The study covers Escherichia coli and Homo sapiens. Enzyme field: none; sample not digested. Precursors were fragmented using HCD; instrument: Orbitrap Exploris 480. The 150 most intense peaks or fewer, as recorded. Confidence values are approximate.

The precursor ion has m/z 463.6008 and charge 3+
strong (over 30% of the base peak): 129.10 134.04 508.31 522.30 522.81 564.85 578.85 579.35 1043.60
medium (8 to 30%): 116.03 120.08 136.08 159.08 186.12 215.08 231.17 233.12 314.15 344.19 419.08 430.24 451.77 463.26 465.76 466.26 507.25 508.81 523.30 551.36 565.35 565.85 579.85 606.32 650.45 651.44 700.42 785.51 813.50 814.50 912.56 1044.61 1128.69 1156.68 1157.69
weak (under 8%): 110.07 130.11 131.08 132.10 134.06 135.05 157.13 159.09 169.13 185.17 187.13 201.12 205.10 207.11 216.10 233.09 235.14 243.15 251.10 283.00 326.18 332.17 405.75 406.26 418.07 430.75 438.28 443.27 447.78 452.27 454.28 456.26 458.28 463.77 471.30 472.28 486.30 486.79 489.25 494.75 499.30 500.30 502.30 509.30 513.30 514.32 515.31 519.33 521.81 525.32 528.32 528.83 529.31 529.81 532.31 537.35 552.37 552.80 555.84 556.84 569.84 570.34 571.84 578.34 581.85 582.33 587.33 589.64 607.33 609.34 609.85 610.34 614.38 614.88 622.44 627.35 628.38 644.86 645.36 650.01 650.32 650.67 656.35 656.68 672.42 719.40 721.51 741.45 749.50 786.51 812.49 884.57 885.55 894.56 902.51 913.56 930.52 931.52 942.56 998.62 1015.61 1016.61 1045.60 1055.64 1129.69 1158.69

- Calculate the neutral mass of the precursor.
  It is 1387.781 Da, since (m/z − 1.00728) × 3 gives that value.

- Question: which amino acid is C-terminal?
  Aspartate, written D.

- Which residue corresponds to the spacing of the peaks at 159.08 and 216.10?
  The step is 57.02; glycine (G) has residue mass 57.02 and matches it.

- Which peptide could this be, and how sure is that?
  1. TGGKYVPRAILVD (0.99)

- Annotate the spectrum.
  y1-H2O 116.03
a2 131.08
y1 134.04
y1 isotope 135.05
Imm-Y 136.08
b2 159.08
int(GK) 186.12
int(GK) isotope 187.13
b3 216.10
int(GGK) 243.15
b4-H2O 326.18
b4 344.19
b8^2 430.24
b8^2 isotope 430.75
int(PRAI) 438.28
b9^2 465.76
b9^2 isotope 466.26
b5-H2O 489.25
b5 507.25
b10-H2O^2 513.30
b10^2 522.30
b10^2 isotope 522.81
int(PRAIL) 551.36
int(PRAIL) isotope 552.37
b11-H2O^2 569.84
y10-H2O^2 578.34
b11^2 578.85
b11^2 isotope 579.35
b11^2 2nd isotope 579.85
b6 606.32
b6 isotope 607.33
b12^2 628.38
b9 930.52
b9 isotope 931.52
a10 1015.61
a10 isotope 1016.61
b10 1043.60
b10 isotope 1044.61
b10 2nd isotope 1045.60
a11 1128.69
a11 isotope 1129.69
b11 1156.68
b11 isotope 1157.69
b11 2nd isotope 1158.69